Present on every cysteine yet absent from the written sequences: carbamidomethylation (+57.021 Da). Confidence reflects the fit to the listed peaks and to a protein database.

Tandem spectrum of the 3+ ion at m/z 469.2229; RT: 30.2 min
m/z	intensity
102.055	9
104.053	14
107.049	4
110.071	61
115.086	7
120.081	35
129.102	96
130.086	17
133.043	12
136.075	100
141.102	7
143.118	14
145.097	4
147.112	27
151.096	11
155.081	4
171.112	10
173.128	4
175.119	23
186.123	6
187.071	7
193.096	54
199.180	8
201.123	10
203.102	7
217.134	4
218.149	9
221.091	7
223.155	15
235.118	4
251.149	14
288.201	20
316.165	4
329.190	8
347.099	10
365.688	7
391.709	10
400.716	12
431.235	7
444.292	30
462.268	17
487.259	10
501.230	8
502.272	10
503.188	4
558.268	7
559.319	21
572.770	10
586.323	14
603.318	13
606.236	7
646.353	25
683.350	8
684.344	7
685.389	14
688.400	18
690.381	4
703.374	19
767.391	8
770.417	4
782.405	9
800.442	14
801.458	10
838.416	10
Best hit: MKGECPGSDGVRL
Match confidence: very high, 99%
Modifications: only the fixed ones | Theoretical neutral mass: 1404.6490 Da | Share of listed intensity explained: 18% | Bond coverage: 6 of 12 | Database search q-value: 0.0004 | Taxon: Nasonia vitripennis | Precursor neutral mass: 1404.647 Da
Fragment ions:
102.055 → E immonium
104.053 → M immonium
133.043 → C(cam) immonium
288.201 → y2
391.709 → y8-H2O++
400.716 → y8++
444.292 → y4
559.319 → y5
606.236 → b5
646.353 → y6
703.374 → y7
Probable second peptide in the scan: STLKPYLTAQQR, charge 3, m/z 469.26; its peaks: y1 175.119, y3 431.235, y4 502.272, y5 603.318, b6 690.381

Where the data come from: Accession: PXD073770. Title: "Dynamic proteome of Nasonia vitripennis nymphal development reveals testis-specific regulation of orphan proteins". Taxon: Nasonia vitripennis. Digestion enzyme: trypsin. Acquisition instrument: Q Exactive HF.